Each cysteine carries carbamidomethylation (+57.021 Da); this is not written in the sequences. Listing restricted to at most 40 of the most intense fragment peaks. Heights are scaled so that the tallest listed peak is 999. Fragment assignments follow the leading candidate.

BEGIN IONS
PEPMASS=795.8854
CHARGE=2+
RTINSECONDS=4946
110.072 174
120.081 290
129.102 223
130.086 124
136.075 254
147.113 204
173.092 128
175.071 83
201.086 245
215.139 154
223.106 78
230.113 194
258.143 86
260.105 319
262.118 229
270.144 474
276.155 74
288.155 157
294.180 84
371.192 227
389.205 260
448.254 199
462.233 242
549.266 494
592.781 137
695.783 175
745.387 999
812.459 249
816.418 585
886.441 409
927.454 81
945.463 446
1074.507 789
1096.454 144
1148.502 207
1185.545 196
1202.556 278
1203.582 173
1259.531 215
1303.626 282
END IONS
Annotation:
- y(1), 147.11
- y(2), 276.16
- y(3), 462.23
- y(4), 549.27
- y(6), 745.39
- y(7), 816.42
- y(8), 945.46
- y(9), 1074.51
- y(10), 1202.56
- y(11), 1303.63
- b(2), 175.07
- b(3), 288.16
- b(4), 389.21
- y(1)-H2O, 129.10
- y(1)-NH3, 130.09
- y(2)-H2O, 258.14
- y(8)-H2O, 927.45
- y(10)-NH3, 1185.55
- y(10)-H2O²⁺, 592.78
- b(3)-H2O, 270.14
- b(4)-H2O, 371.19
- int(EA-CO), 173.09
- int(EA), 201.09
- int(LT), 215.14
- int(TQ), 230.11
Call: SSLTQEEAPVSWEK 99%
Calculated monoisotopic mass: 1589.7573 Da; Share of listed intensity explained: 69%; Bond coverage: 11 of 13; Taxon: Homo sapiens

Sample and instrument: Species: Homo sapiens. Conditions of this sample: strain: K562; treatment: none (nuclear proteome); extract: nuclear extract, FASP digest; method: label-free, SAX fractionation; fraction: SAX pH 6. Proteins were subjected to digestion with trypsin. Fragmentation mode: HCD.